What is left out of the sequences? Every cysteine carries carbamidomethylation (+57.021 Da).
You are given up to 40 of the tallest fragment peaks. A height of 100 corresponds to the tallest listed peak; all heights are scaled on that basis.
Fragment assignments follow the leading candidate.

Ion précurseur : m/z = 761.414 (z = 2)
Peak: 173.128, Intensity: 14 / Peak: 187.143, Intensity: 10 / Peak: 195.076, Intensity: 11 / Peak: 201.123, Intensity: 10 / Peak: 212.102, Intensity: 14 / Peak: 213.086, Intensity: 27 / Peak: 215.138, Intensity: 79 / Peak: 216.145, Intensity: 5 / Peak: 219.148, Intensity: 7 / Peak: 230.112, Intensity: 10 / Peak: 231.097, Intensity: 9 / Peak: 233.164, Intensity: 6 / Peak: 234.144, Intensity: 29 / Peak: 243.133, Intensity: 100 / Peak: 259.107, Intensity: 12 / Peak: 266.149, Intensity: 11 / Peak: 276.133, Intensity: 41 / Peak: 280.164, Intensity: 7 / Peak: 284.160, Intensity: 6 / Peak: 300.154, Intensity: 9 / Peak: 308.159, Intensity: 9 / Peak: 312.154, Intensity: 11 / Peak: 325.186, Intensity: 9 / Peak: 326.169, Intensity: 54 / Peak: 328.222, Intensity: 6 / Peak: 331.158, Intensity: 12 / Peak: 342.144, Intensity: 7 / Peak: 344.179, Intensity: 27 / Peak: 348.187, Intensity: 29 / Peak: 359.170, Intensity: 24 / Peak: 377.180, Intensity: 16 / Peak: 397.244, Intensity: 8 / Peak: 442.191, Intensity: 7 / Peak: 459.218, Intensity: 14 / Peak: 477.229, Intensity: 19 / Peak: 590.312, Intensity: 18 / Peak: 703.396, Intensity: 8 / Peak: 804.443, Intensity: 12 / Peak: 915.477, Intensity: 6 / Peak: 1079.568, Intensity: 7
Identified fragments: 173.13 = internal-TV-28; 201.12 = internal-TV; 212.10 = internal-QT-18; 213.09 = internal-ET-18; 215.14 = a2; 230.11 = internal-QT; 231.10 = internal-ET; 234.14 = y2; 243.13 = b2; 276.13 = internal-FQ; 326.17 = b3-18; 328.22 = internal-TLL; 331.16 = y3-17; 344.18 = b3; 348.19 = y3; 359.17 = internal-FQT-18; 377.18 = internal-FQT; 459.22 = y4-18; 477.23 = y4; 590.31 = b5; 703.40 = y6; 804.44 = y7; 915.48 = b8-17; 1079.57 = y9
Proposed sequence: IETVFQTLLENSK (99%)
Theoretical neutral mass: 1520.8086 Da | Matched intensity: 81% | Cleavages seen: 9 of 12 | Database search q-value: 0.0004 | Order taken from the database: I1-E2, S12-K13

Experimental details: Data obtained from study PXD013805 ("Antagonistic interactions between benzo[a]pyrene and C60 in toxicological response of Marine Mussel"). organism=Mytilus galloprovincialis. Sample details: material: digestive gland. Digest: trypsin. Run on LTQ Orbitrap Velos.